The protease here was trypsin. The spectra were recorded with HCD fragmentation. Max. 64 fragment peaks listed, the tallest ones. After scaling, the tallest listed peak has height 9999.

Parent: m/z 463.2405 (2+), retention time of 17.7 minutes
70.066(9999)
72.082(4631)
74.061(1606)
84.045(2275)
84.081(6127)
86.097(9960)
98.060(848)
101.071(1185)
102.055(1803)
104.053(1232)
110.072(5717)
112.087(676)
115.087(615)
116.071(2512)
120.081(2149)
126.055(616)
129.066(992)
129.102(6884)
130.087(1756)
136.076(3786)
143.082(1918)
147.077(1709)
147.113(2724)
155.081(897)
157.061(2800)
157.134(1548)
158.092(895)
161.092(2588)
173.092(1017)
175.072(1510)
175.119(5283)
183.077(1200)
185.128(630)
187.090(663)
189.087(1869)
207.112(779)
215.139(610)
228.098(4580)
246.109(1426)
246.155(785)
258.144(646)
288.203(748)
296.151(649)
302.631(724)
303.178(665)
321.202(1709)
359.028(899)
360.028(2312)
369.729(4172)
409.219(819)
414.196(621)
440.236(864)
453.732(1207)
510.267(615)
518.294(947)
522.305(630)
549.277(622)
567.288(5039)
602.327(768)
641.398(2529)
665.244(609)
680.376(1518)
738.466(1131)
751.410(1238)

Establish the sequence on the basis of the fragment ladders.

At charge 2+, a precursor m/z of 463.2405 gives a neutral mass of 924.466 Da.

The y series is read from the C-terminus and starts from water plus a proton (19.018):
y1 175.119: +156.101 = R
y3 409.219: +234.100 = a gap that could be A + Y, or F + S, or H + P
y4 510.267: +101.048 = T
y5 567.288: +57.021 = G
y6 680.376: +113.088 = L/I
y7 751.410: +71.034 = A
Last y ion to whole peptide (MH+): 174.06 = maybe S + S

b series (read from the N-terminus; start 1.007, a proton):
b2 175.072: +174.065 = maybe S + S
b3 246.109: +71.037 = A

Together the steps give {174.065}ALGT{234.100}R, with each open stretch written as its mass. Any L could be I.

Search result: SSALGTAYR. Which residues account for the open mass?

174.065 Da is SS, whose residues add up to 174.064.
234.100 Da is AY, whose residues add up to 234.100.
Peptide mass: 924.466 Da (calculated).

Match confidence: 99%
Peak labels:
| m/z | ion |
|---|---|
| 175.119 | y1 |
| 409.219 | y3 |
| 510.267 | y4 |
| 567.288 | y5 |
| 680.376 | y6 |
| 751.410 | y7 |
| 175.072 | b2 |
| 246.109 | b3 |
| 158.092 | y1-NH3 |
| 549.277 | y5-H2O |
| 157.061 | b2-H2O |
| 228.098 | b3-H2O |
| 147.077 | a2 |
| 74.061 | imm(T) |
| 86.097 | imm(L/I) |
| 112.087 | imm(R-NH3) |
| 136.076 | imm(Y) |